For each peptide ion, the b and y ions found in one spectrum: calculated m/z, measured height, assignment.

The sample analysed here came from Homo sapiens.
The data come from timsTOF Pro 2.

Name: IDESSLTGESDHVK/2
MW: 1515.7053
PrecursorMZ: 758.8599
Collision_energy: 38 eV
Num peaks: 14
358.161 394 b3
383.240 408 y3
532.225 401 b5
585.299 408 y5
645.309 489 b6
714.342 380 y6
771.363 999 y7
872.411 482 y8
932.421 170 b9
985.495 292 y9
1072.527 320 y10
1159.559 435 y11
1288.602 251 y12
1403.629 374 y13

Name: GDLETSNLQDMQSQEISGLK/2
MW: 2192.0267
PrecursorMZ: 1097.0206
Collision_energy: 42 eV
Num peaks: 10
286.140 848 b3
317.218 999 y3
404.250 594 y4
516.230 754 b5
717.305 217 b7
830.389 217 b8
861.468 339 y8
1235.594 170 y11
1476.736 104 y13
1547.664 85 b14

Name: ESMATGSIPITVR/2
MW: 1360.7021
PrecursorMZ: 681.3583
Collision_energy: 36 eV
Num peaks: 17
217.082 276 b2
274.187 223 y2
348.122 414 b3
375.235 308 y3
419.159 128 b4
488.319 113 y4
520.207 117 b5
577.229 227 b6
585.372 794 y5
664.261 188 b7
698.456 248 y6
777.345 177 b8
785.488 152 y7
842.509 999 y8
943.557 910 y9
1014.594 358 y10
1145.635 280 y11

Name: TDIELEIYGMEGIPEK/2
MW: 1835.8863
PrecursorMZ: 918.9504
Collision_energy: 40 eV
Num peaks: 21
276.155 333 y2
330.166 62 b3
373.208 603 y3
459.209 999 b4
486.292 361 y4
543.314 527 y5
572.293 576 b5
672.356 361 y6
701.335 736 b6
803.397 402 y7
814.419 618 b7
860.418 541 y8
977.483 333 b8
1023.482 361 y9
1034.504 368 b9
1136.566 194 y10
1265.608 264 y11
1351.609 236 b12
1378.692 645 y12
1464.693 180 b13
1507.735 291 y13